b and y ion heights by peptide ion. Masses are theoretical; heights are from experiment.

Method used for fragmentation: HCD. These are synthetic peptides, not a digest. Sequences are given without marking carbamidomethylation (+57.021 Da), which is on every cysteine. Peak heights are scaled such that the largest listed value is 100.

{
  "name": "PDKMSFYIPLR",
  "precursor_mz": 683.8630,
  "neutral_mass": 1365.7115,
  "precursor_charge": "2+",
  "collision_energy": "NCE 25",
  "ions": [[175.119, 9, "y1"], [213.087, 16, "b2"], [288.203, 1, "y2"], [341.182, 49, "b3"], [385.256, 66, "y3"], [472.222, 63, "b4"], [498.340, 22, "y4"], [559.254, 19, "b5"], [577.823, 88, "y9 2+"], [635.337, 27, "y10 2+"], [661.403, 44, "y5"], [706.323, 19, "b6"], [808.472, 36, "y6"], [869.386, 14, "b7"], [895.504, 100, "y7"], [982.470, 35, "b8"], [1026.544, 68, "y8"], [1154.639, 8, "y9"], [1192.607, 4, "b10"], [1269.666, 4, "y10"]]
}

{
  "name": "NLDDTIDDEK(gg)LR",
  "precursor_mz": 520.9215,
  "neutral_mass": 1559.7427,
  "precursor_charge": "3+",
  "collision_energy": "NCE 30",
  "ions": [[175.119, 21, "y1"], [228.134, 21, "b2"], [265.674, 3, "y3 2+"], [288.203, 27, "y2"], [330.195, 3, "y4 2+"], [343.161, 5, "b3"], [387.709, 7, "y5 2+"], [445.222, 11, "y6 2+"], [458.188, 3, "b4"], [501.764, 14, "y7 2+"], [530.341, 26, "y3"], [552.288, 10, "y8 2+"], [559.236, 10, "b5"], [609.802, 6, "y9 2+"], [659.383, 19, "y4"], [667.315, 19, "y10 2+"], [672.320, 5, "b6"], [723.857, 5, "y11 2+"], [774.410, 34, "y5"], [889.437, 100, "y6"], [1002.521, 18, "y7"], [1103.569, 4, "y8"]]
}

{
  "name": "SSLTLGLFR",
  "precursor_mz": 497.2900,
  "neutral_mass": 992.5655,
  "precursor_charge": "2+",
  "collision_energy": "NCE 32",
  "ions": [[175.071, 18, "b2"], [175.119, 9, "y1"], [288.155, 5, "b3"], [303.192, 2, "y5 2+"], [322.187, 7, "y2"], [389.203, 11, "b4"], [410.258, 1, "y7 2+"], [435.271, 7, "y3"], [492.293, 88, "y4"], [502.287, 1, "b5"], [605.377, 66, "y5"], [706.425, 100, "y6"], [819.509, 28, "y7"], [906.541, 2, "y8"]]
}

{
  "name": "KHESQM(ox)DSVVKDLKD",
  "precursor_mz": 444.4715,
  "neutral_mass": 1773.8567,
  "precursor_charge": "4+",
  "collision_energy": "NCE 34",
  "ions": [[134.045, 100, "y1"], [241.622, 20, "b4 2+"], [262.140, 90, "y2"], [266.161, 35, "b2"], [305.651, 10, "b5 2+"], [309.676, 20, "y5 2+"], [359.211, 20, "y6 2+"], [375.224, 80, "y3"], [379.169, 10, "b6 2+"], [395.204, 25, "b3"], [408.745, 10, "y7 2+"], [436.682, 30, "b7 2+"], [452.261, 25, "y8 2+"], [467.554, 10, "b12 3+"], [480.198, 45, "b8 2+"], [482.236, 15, "b4"], [490.251, 75, "y4"], [509.774, 25, "y9 2+"], [529.732, 10, "b9 2+"], [583.292, 15, "y10 2+"], [610.294, 15, "b5"], [618.346, 85, "y5"], [717.414, 40, "y6"], [816.483, 10, "y7"], [959.389, 10, "b8"], [1058.457, 5, "b9"]]
}

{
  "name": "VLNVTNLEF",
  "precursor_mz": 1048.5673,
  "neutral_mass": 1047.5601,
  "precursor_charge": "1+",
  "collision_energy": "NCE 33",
  "ions": [[166.086, 4, "y1"], [213.160, 20, "b2"], [295.129, 6, "y2"], [327.203, 100, "b3"], [426.271, 21, "b4"], [527.319, 11, "b5"], [641.362, 12, "b6"], [754.446, 25, "b7"]]
}

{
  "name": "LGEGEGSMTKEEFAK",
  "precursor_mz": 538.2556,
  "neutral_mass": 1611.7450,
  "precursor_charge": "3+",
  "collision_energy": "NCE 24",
  "ions": [[147.113, 2, "y1"], [171.113, 13, "b2"], [300.155, 4, "b3"], [365.218, 1, "y3"], [535.763, 1, "y9 2+"], [564.274, 9, "y10 2+"], [623.304, 1, "y5"], [628.795, 4, "y11 2+"], [657.306, 32, "y12 2+"], [721.827, 38, "y13 2+"], [750.338, 100, "y14 2+"], [852.446, 1, "y7"]]
}

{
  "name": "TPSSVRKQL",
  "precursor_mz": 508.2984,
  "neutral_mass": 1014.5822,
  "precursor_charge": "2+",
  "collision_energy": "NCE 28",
  "ions": [[199.108, 16, "b2"], [260.160, 3, "y2"], [286.140, 3, "b3"], [365.732, 1, "y6 2+"], [373.172, 2, "b4"], [388.255, 2, "y3"], [409.248, 20, "y7 2+"], [442.751, 21, "b8 2+"], [457.775, 100, "y8 2+"], [544.357, 5, "y4"], [643.425, 6, "y5"], [730.457, 15, "y6"], [756.436, 8, "b7"], [817.489, 53, "y7"], [914.542, 7, "y8"]]
}

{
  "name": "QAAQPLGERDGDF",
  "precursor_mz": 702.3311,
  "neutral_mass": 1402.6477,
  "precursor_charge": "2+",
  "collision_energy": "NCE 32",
  "ions": [[166.086, 3, "y1"], [200.103, 32, "b2"], [271.140, 32, "b3"], [399.199, 5, "b4"], [503.235, 12, "y9 2+"], [609.263, 5, "y5"], [619.792, 4, "b12 2+"], [738.305, 3, "y6"], [795.327, 22, "y7"], [908.411, 8, "y8"], [1005.464, 100, "y9"], [1133.522, 7, "y10"], [1204.559, 19, "y11"], [1275.596, 3, "y12"]]
}

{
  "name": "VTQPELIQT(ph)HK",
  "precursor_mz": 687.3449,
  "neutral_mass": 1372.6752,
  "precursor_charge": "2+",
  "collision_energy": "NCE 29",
  "ions": [[147.113, 4, "y1"], [201.123, 9, "b2"], [329.182, 5, "b3"], [465.186, 3, "y3"], [523.258, 38, "y8 2+"], [555.277, 2, "b5"], [587.287, 3, "y9 2+"], [593.244, 6, "y4"], [637.811, 5, "y10 2+"], [668.361, 2, "b6"], [706.328, 11, "y5"], [819.412, 12, "y6"], [1045.508, 100, "y8"], [1173.566, 1, "y9"]]
}

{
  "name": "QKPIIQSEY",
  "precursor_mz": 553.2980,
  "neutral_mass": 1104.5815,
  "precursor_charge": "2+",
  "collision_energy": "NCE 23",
  "ions": [[182.081, 100, "y1"], [257.161, 3, "b2"], [311.124, 11, "y2"], [354.724, 5, "b6 2+"], [398.156, 23, "y3"], [398.240, 5, "b7 2+"], [462.761, 39, "b8 2+"], [467.298, 5, "b4"], [526.214, 27, "y4"], [580.382, 14, "b5"], [639.298, 12, "y5"], [708.440, 23, "b6"], [849.435, 46, "y7"], [924.515, 35, "b8"]]
}

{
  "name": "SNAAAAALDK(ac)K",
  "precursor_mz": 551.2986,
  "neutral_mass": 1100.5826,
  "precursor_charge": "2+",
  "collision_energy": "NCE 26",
  "ions": [[147.113, 4, "y1"], [202.082, 62, "b2"], [273.119, 69, "b3"], [317.218, 22, "y2"], [344.156, 23, "b4"], [415.194, 15, "b5"], [432.245, 18, "y3"], [450.761, 3, "y9 2+"], [486.231, 8, "b6"], [545.329, 24, "y4"], [557.268, 4, "b7"], [616.366, 50, "y5"], [670.352, 2, "b8"], [687.404, 84, "y6"], [758.441, 100, "y7"], [829.478, 65, "y8"], [900.515, 46, "y9"]]
}

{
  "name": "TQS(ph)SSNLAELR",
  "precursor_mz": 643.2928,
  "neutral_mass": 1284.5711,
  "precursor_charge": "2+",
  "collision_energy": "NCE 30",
  "ions": [[175.119, 23, "y1"], [230.114, 98, "b2"], [288.203, 45, "y2"], [397.112, 10, "b3"], [417.246, 35, "y3"], [488.283, 74, "y4"], [592.769, 8, "y10 2+"], [601.367, 31, "y5"], [715.410, 39, "y6"], [798.303, 4, "b7"], [802.442, 52, "y7"], [889.474, 87, "y8"], [1056.472, 100, "y9"]]
}

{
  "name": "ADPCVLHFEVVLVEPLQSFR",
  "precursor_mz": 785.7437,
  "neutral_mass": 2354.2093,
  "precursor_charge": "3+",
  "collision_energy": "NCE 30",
  "ions": [[175.119, 5, "y1"], [187.071, 4, "b2"], [322.187, 1, "y2"], [374.211, 21, "y6 2+"], [409.219, 8, "y3"], [535.242, 4, "b9 2+"], [537.278, 8, "y4"], [584.776, 16, "b10 2+"], [634.311, 17, "b11 2+"], [650.362, 6, "y5"], [690.853, 5, "b12 2+"], [747.415, 100, "y6"], [793.366, 2, "b7"], [876.457, 49, "y7"], [940.435, 2, "b8"], [975.526, 40, "y8"], [1069.477, 10, "b9"], [1085.080, 6, "y18 2+"], [1088.610, 16, "y9"], [1168.546, 31, "b10"], [1187.678, 5, "y10"], [1267.614, 26, "b11"], [1380.698, 10, "b12"], [1479.766, 1, "b13"]]
}

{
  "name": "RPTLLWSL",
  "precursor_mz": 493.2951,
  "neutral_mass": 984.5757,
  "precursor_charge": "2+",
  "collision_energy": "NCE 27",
  "ions": [[132.102, 28, "y1"], [219.134, 72, "y2"], [254.161, 2, "b2"], [291.192, 3, "b5 2+"], [384.232, 11, "b6 2+"], [405.213, 8, "y3"], [427.748, 12, "b7 2+"], [468.293, 12, "b4"], [581.377, 67, "b5"], [767.456, 100, "b6"], [854.488, 45, "b7"]]
}